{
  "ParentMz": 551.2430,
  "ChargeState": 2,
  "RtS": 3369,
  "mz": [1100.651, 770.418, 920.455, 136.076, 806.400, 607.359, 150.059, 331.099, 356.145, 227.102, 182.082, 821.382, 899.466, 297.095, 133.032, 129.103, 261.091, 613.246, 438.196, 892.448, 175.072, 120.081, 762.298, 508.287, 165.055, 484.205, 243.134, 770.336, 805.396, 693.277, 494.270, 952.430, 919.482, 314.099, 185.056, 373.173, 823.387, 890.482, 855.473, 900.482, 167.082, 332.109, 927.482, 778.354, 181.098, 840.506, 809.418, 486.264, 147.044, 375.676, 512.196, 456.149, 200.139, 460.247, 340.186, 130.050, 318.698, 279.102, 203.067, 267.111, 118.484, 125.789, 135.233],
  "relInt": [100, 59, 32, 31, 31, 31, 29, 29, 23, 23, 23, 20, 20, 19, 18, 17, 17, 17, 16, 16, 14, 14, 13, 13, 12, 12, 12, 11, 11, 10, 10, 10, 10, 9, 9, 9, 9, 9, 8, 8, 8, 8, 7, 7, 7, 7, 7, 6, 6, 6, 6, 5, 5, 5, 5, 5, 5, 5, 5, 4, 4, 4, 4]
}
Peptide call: EPIPEEQEM (0.90)
Elemental formula: C46H72N10O19S
Calculated monoisotopic mass: 1100.4696 Da
Intensity explained: 12%
Backbone bonds with an ion: 4 of 8
Organism: Homo sapiens
Observed mass: 1100.471 Da
Residues the ladder does not order: E1-P2, P4-Q7
Assignments: y1 at 150.059, b2 at 227.102, y2-H2O at 261.091, y2 at 279.102, b3 at 340.186, y6 at 762.298, b7 at 823.387, b8 at 952.430
Likely co-fragmented peptide: DSEYVRAVY, 2+, precursor 551.27. Ions: y1 at 182.082, b2 at 203.067, b3 at 332.109, y4 at 508.287, y5 at 607.359, y6 at 770.418, b7 at 821.382, y7 at 899.466, b8 at 920.455

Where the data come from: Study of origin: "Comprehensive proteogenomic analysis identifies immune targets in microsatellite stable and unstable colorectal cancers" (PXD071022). The analysed material came from Homo sapiens. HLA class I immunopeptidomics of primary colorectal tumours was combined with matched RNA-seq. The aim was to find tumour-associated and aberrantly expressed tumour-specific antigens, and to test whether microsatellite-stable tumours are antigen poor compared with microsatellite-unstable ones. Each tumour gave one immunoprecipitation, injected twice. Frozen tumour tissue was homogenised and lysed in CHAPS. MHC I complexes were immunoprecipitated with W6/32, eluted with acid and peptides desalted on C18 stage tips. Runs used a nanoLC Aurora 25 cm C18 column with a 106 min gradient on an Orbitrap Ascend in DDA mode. Conditions of this sample: material: primary tumor tissue (large intestine); clinical group: colorectal adenocarcinoma; extract: HLA class I peptides (W6/32 immunoprecipitation). A protease was not used on the sample before the peptides were measured. The spectra were recorded on Orbitrap Ascend.